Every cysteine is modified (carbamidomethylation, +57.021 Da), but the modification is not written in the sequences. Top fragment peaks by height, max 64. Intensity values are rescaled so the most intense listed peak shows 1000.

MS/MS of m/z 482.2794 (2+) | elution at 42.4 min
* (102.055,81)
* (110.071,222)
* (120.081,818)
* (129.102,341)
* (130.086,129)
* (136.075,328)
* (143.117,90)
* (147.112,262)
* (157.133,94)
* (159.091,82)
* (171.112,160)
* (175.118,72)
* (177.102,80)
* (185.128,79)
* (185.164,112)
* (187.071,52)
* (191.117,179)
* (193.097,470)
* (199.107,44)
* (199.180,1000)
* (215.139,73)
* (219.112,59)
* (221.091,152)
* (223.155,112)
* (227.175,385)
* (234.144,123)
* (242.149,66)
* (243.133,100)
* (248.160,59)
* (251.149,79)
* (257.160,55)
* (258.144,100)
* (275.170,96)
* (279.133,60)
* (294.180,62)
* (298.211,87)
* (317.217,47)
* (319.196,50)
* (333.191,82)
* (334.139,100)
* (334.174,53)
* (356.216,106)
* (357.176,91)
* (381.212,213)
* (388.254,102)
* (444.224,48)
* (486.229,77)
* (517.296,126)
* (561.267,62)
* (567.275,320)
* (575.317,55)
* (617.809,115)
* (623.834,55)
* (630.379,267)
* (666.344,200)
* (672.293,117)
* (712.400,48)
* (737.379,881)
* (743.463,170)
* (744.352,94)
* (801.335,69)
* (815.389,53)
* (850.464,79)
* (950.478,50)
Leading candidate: LIAVGEFSK
Assignment confidence: high, 99%
Modified residues: none
Formula: C45H74N10O13
Explained intensity: 56%
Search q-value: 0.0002
Measured neutral mass: 962.544 Da
Order taken from the database: G5-E6
Ions assigned:
* (102.055,81) [Imm-E]
* (110.071,222) [?]
* (120.081,818) [Imm-F]
* (129.102,341) [y1-H2O]
* (130.086,129) [y1-NH3]
* (136.075,328) [?]
* (143.117,90) [internal AV-CO]
* (147.112,262) [y1]
* (157.133,94) [internal IA-CO]
* (159.091,82) [?]
* (171.112,160) [internal AV]
* (175.118,72) [?]
* (177.102,80) [?]
* (185.128,79) [internal IA]
* (185.164,112) [?]
* (187.071,52) [internal GE]
* (191.117,179) [?]
* (193.097,470) [?]
* (199.107,44) [?]
* (199.180,1000) [a2]
* (215.139,73) [?]
* (219.112,59) [?]
* (221.091,152) [?]
* (223.155,112) [?]
* (227.175,385) [b2]
* (234.144,123) [y2]
* (242.149,66) [?]
* (243.133,100) [?]
* (248.160,59) [?]
* (251.149,79) [?]
* (257.160,55) [?]
* (258.144,100) [?]
* (275.170,96) [?]
* (279.133,60) [?]
* (294.180,62) [?]
* (298.211,87) [b3]
* (317.217,47) [?]
* (319.196,50) [?]
* (333.191,82) [?]
* (334.139,100) [internal GEF]
* (334.174,53) [?]
* (356.216,106) [?]
* (357.176,91) [internal AVGE]
* (381.212,213) [y3]
* (388.254,102) [?]
* (444.224,48) [?]
* (486.229,77) [?]
* (517.296,126) [?]
* (561.267,62) [?]
* (567.275,320) [y5]
* (575.317,55) [?]
* (617.809,115) [?]
* (623.834,55) [?]
* (630.379,267) [?]
* (666.344,200) [y6]
* (672.293,117) [?]
* (712.400,48) [b7-H2O]
* (737.379,881) [y7]
* (743.463,170) [?]
* (744.352,94) [?]
* (801.335,69) [?]
* (815.389,53) [?]
* (850.464,79) [y8]
* (950.478,50) [?]

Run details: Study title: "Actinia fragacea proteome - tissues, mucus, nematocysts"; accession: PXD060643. This one is from Actinia fragacea. Sample details: material: nematocysts; extract: SDT buffer protein extract, trypsin digest. Digest: trypsin. The measurements were made on Q Exactive HF.